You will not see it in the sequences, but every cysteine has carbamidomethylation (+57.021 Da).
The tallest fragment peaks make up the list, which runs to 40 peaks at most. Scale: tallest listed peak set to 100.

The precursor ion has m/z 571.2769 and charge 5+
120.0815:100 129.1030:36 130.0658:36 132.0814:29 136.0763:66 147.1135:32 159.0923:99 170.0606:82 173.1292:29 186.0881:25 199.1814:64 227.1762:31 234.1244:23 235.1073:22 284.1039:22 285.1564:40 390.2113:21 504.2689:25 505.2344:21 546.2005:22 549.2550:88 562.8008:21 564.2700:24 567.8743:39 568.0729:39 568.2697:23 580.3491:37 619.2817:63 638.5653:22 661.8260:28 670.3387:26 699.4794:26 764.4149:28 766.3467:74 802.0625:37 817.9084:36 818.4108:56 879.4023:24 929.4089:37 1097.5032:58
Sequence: WNFDFQNHKPLEGKYEWQEVEK isolated at M+1 (confidence 60%); or something else (confidence 40%)
Annotation: {"147.1135": "y1", "504.2689": "y4", "818.4108": "y6", "817.9084": "y13²⁺", "802.0625": "y19³⁺", "129.1030": "y1-H2O", "284.1039": "b2-NH3", "546.2005": "b4-NH3", "120.0815": "imm F", "136.0763": "imm Y", "159.0923": "imm W"}

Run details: The sample was sourced from Homo sapiens. The digesting enzyme was trypsin. Fragmentation technique: HCD.